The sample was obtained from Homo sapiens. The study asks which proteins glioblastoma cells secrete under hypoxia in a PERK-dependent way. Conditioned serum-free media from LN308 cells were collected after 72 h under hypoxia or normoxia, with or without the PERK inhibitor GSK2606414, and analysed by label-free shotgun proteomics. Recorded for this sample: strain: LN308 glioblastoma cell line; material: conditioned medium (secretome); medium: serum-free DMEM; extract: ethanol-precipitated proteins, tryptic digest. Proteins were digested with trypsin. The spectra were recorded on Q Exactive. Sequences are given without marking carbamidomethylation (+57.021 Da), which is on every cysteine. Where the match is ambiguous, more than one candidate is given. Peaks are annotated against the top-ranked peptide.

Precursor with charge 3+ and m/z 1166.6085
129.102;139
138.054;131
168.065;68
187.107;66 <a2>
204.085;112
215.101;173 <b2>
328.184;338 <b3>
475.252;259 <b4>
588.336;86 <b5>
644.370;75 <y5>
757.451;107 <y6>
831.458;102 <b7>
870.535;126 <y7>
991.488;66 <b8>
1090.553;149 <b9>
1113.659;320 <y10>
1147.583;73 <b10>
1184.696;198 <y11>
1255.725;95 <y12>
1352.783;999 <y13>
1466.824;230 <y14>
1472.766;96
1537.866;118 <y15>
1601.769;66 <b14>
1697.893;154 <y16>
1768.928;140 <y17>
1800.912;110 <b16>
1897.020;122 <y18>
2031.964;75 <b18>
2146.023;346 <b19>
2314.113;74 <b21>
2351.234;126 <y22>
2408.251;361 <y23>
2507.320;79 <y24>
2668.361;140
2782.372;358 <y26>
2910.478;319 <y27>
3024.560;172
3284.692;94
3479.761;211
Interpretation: DVLFLKDCVGPEVEKACANPAAGSVILLENLR (confidence 0.99)
Modified residues: only the fixed ones
Molecular formula: C153H253N41O48S2
Mass error: -0.6 ppm
Source protein: Phosphoglycerate kinase 1 (PGK1, P00558)
Residues: 92-123
Protein's organism: Homo sapiens
Stretches of unproven order: D1-V2, P11-E14, G23-V25, L28-R32